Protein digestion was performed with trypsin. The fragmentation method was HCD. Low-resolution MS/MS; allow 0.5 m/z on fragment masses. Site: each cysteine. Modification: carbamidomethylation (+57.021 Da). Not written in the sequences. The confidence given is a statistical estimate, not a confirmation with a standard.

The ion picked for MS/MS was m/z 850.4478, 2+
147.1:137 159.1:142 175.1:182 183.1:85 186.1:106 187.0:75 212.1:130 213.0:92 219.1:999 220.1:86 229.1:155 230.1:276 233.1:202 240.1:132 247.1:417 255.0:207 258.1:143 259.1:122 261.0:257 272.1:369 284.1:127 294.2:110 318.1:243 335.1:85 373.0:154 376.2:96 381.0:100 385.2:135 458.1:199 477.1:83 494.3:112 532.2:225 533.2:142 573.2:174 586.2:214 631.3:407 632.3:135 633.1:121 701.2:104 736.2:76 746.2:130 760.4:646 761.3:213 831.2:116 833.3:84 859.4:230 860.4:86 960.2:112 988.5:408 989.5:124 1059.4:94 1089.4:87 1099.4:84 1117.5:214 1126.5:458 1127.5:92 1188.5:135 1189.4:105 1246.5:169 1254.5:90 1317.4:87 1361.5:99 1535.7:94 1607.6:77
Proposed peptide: LFGQKPCDFLLSFK (high, 99%)
Modifications: only the fixed ones
Molecular formula: C81H122N18O20S
Calculated monoisotopic mass: 1698.8803 Da
Mass error: +0.4 ppm
Intensity explained: 20%
Bond coverage: 9 of 13
Order not shown by the fragments: L1-F2, P6-C7, D8-L10
Explained peaks:
147.1 137 y1
159.1 142 ?
175.1 182 ?
183.1 85 ?
186.1 106 ?
187.0 75 ?
212.1 130 ?
213.0 92 ?
219.1 999 ?
220.1 86 ?
229.1 155 ?
230.1 276 ?
233.1 202 a2
240.1 132 ?
247.1 417 ?
255.0 207 ?
258.1 143 ?
259.1 122 ?
261.0 257 b2
272.1 369 ?
284.1 127 ?
294.2 110 y2
318.1 243 b3
335.1 85 ?
373.0 154 ?
376.2 96 ?
381.0 100 y3
385.2 135 ?
458.1 199 ?
477.1 83 ?
494.3 112 y4
532.2 225 ?
533.2 142 ?
573.2 174 ?
586.2 214 ?
631.3 407 ?
632.3 135 ?
633.1 121 ?
701.2 104 ?
736.2 76 y6-H2O
746.2 130 ?
760.4 646 ?
761.3 213 ?
831.2 116 b7
833.3 84 ?
859.4 230 ?
860.4 86 ?
960.2 112 ?
988.5 408 ?
989.5 124 ?
1059.4 94 ?
1089.4 87 ?
1099.4 84 ?
1117.5 214 ?
1126.5 458 y9
1127.5 92 y9 isotope
1188.5 135 b10-H2O
1189.4 105 b10-H2O isotope
1246.5 169 ?
1254.5 90 y10
1317.4 87 ?
1361.5 99 ?
1535.7 94 b13-H2O
1607.6 77 ?